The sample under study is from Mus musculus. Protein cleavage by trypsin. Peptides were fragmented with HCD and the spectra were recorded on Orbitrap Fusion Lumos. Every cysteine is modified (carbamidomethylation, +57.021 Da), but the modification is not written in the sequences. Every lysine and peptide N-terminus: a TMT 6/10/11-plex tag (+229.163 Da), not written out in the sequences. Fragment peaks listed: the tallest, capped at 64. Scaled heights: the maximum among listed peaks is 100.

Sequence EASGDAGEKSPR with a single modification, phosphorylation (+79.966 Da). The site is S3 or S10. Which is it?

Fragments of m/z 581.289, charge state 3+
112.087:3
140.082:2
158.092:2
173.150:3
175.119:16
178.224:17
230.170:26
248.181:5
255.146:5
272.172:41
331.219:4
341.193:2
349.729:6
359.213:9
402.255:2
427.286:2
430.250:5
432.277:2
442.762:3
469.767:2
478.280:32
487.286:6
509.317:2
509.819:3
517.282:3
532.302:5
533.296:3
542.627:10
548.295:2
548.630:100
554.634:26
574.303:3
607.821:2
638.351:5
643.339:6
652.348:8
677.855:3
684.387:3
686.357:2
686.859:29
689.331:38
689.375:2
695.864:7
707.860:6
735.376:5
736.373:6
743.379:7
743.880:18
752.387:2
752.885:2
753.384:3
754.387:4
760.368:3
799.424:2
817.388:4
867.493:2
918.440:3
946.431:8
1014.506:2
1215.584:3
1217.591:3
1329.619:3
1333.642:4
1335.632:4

The modification lies on S10, hence EASGDAGEKS(ph)PR. S10 accounts for b9++ at 652.348, b5+ at 689.331 and b8+ at 946.431, which S3 cannot do.

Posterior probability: 99%
What each peak is:
| m/z | ion |
|---|---|
| 112.087 | immonium R-NH3 |
| 158.092 | y1-NH3+ |
| 175.119 | y1+ |
| 230.170 | whole tag |
| 255.146 | y2-NH3+ |
| 272.172 | y2+ |
| 331.219 | a1+ |
| 341.193 | y3-H3PO4+ |
| 349.729 | y4-H3PO4++ |
| 359.213 | b1+ |
| 402.255 | a2+ |
| 430.250 | b2+ |
| 442.762 | y6-H3PO4++ |
| 478.280 | y7-H3PO4++ |
| 517.282 | b3+ |
| 548.630 | p-H3PO4+++ |
| 574.303 | b4+ |
| 607.821 | y10-H3PO4++ |
| 643.339 | b9-H2O++ |
| 652.348 | b9++ |
| 686.859 | b10-H3PO4++ |
| 689.331 | b5+ |
| 760.368 | b6+ |
| 817.388 | b7+ |
| 918.440 | a8+ |
| 946.431 | b8+ |